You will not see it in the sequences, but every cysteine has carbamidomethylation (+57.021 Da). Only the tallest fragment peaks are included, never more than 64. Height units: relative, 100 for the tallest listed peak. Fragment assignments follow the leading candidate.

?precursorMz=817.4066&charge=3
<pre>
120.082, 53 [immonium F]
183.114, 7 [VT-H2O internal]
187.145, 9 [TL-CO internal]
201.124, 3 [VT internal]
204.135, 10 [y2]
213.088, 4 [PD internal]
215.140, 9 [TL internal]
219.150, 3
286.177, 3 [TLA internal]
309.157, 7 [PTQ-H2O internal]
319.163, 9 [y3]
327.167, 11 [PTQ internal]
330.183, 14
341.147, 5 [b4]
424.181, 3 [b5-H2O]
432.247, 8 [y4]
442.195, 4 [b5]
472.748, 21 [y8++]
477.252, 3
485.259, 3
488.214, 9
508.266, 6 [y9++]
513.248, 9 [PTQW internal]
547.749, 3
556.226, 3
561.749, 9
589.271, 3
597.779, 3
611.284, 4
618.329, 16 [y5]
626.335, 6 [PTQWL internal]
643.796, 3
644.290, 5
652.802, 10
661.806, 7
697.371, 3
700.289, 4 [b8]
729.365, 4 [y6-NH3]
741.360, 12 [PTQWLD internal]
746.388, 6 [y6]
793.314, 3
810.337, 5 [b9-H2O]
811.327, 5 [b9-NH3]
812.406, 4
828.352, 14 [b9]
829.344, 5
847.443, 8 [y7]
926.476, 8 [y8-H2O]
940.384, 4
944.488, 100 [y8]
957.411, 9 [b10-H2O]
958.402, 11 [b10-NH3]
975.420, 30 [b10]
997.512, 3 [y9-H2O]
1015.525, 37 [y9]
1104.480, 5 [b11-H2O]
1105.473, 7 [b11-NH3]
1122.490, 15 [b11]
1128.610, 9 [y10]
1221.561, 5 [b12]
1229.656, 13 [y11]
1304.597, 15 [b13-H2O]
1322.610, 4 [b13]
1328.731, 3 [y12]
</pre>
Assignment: AGPDTNGSQFFVTLAPTQWLDGK [99%]
Modifications: none | Bond coverage: 16 of 22 | From protein: Peptidyl-prolyl cis-trans isomerase-like 1 (PPIL1, Q9Y3C6) | Position in protein: 103-125

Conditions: The biological source of the sample is Homo sapiens. Fragmentation = HCD.